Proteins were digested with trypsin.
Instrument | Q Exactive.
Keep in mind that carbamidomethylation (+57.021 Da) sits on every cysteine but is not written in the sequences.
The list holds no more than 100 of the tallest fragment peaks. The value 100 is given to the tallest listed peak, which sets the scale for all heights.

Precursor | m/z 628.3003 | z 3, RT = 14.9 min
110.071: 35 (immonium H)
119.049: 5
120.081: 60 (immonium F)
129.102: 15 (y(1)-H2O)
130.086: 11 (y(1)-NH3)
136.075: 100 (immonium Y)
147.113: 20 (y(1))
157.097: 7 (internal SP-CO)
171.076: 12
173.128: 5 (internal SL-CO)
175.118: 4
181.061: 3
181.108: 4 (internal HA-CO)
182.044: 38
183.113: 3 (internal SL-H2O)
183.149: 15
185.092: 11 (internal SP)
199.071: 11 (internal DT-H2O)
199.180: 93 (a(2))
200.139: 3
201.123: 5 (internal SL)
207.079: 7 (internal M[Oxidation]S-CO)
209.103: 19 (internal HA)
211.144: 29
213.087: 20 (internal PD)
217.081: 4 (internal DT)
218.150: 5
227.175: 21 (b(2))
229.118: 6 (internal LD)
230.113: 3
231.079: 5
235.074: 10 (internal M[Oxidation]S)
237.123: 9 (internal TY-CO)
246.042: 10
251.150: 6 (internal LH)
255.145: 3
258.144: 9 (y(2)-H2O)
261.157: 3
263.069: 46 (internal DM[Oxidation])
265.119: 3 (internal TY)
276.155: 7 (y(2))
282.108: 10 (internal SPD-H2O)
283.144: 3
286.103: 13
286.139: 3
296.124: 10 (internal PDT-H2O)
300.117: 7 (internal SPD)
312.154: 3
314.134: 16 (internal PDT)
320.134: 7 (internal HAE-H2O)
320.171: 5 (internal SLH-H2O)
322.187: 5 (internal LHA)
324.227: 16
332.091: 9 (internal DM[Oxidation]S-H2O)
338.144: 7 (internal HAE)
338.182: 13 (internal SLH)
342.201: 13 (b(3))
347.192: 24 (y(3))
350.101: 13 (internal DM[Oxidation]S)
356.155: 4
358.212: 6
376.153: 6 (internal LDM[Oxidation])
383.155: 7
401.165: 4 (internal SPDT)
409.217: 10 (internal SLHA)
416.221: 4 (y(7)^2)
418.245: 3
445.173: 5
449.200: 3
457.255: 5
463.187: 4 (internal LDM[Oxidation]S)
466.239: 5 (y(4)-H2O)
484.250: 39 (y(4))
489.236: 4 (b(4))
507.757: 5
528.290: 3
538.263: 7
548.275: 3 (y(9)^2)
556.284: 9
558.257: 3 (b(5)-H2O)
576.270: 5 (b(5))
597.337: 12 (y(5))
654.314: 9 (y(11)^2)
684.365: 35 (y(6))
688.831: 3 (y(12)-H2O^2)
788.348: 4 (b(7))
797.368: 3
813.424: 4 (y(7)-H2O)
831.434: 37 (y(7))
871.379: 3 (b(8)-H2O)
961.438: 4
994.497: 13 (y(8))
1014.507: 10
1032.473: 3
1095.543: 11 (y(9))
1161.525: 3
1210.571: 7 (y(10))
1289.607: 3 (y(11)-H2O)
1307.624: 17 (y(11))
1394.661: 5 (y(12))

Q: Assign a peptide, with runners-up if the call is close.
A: LLDM[Oxidation]SPDTYFSLHAEK, probability 99%